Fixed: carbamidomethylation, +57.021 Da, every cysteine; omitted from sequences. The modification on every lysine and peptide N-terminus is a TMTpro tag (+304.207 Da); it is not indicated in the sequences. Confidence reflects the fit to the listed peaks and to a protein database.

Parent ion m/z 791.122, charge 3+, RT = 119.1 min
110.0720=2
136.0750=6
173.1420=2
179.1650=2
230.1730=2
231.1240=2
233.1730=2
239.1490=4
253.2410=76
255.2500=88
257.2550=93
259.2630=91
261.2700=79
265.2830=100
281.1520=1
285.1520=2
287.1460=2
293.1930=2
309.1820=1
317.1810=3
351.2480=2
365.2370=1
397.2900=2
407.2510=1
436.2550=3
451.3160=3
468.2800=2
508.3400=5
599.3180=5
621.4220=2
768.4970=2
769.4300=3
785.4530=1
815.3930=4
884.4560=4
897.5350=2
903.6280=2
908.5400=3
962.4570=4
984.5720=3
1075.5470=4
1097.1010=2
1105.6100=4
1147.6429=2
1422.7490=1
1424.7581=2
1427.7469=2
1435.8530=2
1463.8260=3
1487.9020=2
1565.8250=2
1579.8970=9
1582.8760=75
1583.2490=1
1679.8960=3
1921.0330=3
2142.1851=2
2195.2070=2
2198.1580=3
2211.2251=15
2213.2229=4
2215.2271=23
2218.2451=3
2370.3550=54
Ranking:
1. YMVADKFSELQK (prob. 0.90)
Mods: only the fixed ones
Formula: C90[13C]21H178N18[15N]6O29S
Cleavages seen: 7 of 11
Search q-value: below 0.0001
From protein: Serine/threonine-protein phosphatase 2A 65 kDa regulatory subunit A beta isoform isoform X3 (Ppp2r1b, A0A9J7FV46)
Position in protein: 273-284
Organism: Cricetulus griseus
Fragment matches: [(451.3160, "y1"), (908.5400, "y5"), (1487.9020, "y7"), (468.2800, "b1"), (599.3180, "b2"), (769.4300, "b4"), (884.4560, "b5"), (1463.8260, "b7"), (1679.8960, "b9"), (1921.0330, "b11"), (785.4530, "precursor-NH3+++"), (136.0750, "imm(Y)")]
Looks chimeric with: MYSEFLGK [z=2] - y2 508.3400, y3 621.4220, y4 768.4970, b4 815.3930, y5 897.5350, b5 962.4570, y6 984.5720, b6 1075.5470

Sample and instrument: The material is from Cricetulus griseus. Proteolysis was carried out with trypsin. Instrument of acquisition: timsTOF Pro.